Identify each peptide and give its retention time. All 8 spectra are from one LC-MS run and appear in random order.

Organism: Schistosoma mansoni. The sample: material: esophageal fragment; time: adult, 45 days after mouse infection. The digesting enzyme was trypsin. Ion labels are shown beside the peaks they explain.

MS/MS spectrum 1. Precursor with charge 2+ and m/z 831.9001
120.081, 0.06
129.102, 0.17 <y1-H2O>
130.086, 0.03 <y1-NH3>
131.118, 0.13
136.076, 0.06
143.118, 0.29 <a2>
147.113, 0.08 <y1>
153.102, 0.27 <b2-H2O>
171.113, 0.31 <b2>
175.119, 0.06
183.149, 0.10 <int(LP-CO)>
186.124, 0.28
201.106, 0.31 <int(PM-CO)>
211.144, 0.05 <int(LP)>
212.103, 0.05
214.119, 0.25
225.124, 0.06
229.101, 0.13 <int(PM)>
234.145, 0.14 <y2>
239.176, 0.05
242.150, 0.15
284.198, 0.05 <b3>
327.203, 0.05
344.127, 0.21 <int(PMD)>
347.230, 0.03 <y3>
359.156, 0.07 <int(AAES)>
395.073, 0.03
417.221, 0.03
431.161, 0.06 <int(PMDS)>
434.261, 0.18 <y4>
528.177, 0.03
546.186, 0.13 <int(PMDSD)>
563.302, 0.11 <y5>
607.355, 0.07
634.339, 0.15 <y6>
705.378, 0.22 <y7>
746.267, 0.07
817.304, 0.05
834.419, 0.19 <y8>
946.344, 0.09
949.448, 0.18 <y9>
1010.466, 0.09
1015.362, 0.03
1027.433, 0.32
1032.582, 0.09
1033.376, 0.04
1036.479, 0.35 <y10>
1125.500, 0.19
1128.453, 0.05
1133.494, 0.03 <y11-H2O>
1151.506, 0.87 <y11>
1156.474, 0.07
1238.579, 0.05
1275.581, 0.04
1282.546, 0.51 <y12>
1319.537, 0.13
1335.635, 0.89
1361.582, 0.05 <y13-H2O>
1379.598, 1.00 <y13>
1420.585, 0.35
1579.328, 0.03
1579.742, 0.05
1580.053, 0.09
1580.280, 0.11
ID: GILPMDSDEAAESLSK
Confidence: secure
Also possible: none in contention
Likely interfering peptide: NVIPLDC[Carbamidomethyl]NEGIYVR, 2+, precursor 831.42. Ions: y1 175.12, b2 214.12, b3 327.20, y5 607.36, y8 1010.47, y9 1125.50, y10 1238.58, y11 1335.64
RT (min): 54.5

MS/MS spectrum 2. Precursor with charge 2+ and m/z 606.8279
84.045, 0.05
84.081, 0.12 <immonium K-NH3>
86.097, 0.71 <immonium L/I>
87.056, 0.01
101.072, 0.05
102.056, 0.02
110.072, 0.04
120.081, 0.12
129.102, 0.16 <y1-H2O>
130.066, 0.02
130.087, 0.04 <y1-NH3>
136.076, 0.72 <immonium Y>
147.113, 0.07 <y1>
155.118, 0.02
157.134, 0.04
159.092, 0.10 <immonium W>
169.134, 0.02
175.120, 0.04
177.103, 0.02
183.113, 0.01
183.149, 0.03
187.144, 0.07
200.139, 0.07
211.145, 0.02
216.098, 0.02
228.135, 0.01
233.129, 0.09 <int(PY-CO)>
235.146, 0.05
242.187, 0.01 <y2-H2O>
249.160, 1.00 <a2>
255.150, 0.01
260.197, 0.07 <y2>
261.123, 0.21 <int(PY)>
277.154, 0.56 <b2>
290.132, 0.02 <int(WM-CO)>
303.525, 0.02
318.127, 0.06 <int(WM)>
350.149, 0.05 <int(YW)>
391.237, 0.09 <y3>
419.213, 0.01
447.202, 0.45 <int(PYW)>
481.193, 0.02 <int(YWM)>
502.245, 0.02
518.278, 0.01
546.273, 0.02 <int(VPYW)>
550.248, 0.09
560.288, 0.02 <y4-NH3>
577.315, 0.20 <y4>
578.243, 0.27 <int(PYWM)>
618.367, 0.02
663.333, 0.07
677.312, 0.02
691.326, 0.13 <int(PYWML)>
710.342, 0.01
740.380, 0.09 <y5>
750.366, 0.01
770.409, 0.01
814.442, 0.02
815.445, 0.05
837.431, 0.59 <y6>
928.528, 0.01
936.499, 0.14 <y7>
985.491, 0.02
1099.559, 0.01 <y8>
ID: IYVPYWMLK
Confidence: secure
Also possible: none in contention
RT (min): 66.4

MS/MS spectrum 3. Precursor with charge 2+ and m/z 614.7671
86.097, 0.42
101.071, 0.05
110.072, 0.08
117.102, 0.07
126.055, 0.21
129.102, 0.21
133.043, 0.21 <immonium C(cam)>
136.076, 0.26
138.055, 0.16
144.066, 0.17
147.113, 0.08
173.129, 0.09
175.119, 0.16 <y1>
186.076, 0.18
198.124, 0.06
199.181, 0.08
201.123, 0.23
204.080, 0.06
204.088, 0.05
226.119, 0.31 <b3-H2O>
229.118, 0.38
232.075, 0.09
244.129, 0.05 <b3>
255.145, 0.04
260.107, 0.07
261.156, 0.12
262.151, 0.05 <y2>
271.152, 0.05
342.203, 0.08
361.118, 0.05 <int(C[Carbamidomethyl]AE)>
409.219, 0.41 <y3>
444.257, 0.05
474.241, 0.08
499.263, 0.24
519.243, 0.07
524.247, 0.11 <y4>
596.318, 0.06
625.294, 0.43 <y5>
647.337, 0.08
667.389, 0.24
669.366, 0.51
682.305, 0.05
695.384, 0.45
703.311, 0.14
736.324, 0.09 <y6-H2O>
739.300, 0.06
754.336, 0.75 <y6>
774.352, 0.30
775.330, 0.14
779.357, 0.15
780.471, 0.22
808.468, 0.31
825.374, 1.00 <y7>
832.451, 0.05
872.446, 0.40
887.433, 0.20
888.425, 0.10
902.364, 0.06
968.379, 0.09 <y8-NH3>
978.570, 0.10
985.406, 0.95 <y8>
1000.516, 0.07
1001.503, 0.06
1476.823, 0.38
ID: GSVC[Carbamidomethyl]AETDFSR
Confidence: secure
Also possible: none in contention
Likely interfering peptide: VEIIANDQGNR, 2+, precursor 614.82. Ions: b2 229.12, b3 342.20, y4 474.24, y6 703.31, y7 774.35, y8 887.43, y9 1000.52
RT (min): 31.3

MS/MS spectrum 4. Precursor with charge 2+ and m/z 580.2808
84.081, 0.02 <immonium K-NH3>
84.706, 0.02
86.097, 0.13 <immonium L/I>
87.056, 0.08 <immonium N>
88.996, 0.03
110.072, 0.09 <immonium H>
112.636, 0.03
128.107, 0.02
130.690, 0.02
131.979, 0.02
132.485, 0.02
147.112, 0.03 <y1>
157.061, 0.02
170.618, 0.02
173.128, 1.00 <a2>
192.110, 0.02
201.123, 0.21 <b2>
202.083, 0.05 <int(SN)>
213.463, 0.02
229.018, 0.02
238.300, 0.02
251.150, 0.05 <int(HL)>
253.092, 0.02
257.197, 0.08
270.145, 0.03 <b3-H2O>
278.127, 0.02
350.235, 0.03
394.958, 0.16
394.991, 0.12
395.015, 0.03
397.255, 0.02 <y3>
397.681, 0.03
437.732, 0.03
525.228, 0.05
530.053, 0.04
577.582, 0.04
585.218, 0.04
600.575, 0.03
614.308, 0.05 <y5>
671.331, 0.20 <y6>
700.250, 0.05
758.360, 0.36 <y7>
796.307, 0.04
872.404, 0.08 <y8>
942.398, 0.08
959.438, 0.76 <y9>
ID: SLSNSGGC[Carbamidomethyl]HLK
Confidence: secure
Also possible: none in contention
RT (min): 18.4

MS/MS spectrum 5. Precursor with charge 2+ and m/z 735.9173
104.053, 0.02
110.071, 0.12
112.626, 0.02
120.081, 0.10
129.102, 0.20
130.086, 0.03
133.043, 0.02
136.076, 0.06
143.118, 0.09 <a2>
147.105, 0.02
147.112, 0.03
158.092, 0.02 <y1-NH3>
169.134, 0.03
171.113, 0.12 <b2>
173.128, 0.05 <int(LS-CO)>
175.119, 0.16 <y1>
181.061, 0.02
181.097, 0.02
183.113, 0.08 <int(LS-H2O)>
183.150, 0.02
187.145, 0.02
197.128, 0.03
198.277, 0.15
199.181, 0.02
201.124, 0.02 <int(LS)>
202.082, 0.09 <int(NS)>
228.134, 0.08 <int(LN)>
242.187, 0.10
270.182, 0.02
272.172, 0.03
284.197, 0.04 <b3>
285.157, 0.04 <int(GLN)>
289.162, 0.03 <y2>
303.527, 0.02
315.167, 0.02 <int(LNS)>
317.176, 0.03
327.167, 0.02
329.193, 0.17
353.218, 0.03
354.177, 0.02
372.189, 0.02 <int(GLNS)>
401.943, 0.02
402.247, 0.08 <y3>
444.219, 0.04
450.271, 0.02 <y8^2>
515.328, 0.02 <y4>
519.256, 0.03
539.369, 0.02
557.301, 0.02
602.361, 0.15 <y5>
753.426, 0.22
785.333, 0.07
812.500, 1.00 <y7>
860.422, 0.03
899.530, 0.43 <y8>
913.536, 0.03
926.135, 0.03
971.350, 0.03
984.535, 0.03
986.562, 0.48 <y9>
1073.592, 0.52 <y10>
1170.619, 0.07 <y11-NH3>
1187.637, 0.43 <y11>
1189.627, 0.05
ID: LGLNSSSPLSLLNR
Confidence: secure
Also possible: none in contention
RT (min): 62.5

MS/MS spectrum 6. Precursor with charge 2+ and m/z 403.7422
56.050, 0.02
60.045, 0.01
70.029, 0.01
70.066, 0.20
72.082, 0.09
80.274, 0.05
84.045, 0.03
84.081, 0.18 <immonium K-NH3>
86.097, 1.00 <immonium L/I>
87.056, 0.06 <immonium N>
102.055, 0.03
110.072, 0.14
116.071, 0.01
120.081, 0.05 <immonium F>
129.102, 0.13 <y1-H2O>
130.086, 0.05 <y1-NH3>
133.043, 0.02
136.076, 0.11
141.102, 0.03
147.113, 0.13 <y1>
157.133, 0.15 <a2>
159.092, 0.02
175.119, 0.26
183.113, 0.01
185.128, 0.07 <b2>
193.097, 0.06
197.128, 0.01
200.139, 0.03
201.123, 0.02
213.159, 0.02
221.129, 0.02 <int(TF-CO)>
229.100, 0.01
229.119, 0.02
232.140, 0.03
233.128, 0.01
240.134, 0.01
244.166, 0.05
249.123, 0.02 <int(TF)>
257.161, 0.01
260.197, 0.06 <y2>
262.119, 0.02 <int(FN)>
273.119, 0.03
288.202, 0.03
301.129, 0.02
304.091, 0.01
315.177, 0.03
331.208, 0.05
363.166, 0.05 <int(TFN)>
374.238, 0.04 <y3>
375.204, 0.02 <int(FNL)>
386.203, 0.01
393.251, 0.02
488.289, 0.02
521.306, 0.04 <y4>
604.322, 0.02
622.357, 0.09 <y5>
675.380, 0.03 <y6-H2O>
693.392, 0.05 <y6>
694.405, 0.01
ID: LATFNLK
Confidence: secure
Also possible: none in contention
RT (min): 40.2

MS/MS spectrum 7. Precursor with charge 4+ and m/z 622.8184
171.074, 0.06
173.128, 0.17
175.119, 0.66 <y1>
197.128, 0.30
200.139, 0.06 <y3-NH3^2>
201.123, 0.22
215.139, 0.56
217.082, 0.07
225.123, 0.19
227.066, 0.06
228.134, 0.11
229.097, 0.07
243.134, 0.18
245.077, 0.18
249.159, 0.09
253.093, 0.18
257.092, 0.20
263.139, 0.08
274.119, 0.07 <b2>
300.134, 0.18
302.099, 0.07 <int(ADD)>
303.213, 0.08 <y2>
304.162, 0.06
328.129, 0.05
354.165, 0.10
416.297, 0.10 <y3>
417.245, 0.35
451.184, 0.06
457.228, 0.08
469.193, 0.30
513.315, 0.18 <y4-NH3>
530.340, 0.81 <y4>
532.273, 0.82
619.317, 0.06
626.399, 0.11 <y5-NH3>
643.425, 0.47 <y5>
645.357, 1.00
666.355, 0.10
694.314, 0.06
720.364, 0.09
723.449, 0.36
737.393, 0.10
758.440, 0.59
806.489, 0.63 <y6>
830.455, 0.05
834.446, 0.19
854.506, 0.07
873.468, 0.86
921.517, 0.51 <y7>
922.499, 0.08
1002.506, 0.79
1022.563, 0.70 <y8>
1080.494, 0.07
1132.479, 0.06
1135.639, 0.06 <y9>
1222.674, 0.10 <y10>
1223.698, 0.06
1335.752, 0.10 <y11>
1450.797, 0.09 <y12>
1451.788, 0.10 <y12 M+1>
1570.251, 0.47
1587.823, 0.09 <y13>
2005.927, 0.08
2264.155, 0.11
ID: WSADDLNVHDLSLTDYINIKR
Confidence: secure
Also possible: none in contention
Likely interfering peptide: ELEDLLDLER, 2+, precursor 622.82. Ions: b2 243.13, y2 304.16, y3 417.25, y4 532.27, y5 645.36, y6 758.44, y7 873.47, y8 1002.51
RT (min): 64.9

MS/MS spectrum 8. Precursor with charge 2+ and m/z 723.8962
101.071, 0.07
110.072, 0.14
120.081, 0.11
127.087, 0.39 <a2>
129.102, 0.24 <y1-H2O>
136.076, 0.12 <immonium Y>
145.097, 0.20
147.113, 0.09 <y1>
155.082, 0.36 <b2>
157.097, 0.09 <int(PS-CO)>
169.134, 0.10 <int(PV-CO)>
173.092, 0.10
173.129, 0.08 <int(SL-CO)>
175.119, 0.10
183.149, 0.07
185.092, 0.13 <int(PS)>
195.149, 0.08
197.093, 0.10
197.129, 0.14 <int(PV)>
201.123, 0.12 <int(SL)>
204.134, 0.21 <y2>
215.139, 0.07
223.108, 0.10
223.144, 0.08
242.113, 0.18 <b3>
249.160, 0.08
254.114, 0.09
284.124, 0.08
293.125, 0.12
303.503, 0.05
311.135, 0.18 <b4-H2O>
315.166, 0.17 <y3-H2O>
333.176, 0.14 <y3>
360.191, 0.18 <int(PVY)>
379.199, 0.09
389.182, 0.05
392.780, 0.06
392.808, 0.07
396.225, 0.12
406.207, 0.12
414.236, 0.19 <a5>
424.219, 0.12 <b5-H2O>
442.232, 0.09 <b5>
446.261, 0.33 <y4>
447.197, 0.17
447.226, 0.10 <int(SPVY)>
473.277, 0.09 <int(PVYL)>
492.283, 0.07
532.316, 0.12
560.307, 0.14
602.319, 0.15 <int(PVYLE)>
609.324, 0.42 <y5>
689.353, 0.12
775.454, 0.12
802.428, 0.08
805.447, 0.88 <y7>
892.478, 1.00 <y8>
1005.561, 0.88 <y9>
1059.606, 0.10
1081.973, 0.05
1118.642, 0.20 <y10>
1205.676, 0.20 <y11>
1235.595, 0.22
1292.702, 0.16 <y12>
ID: GPSSLLSPVYLEGK
Confidence: secure
Also possible: none in contention
RT (min): 57.4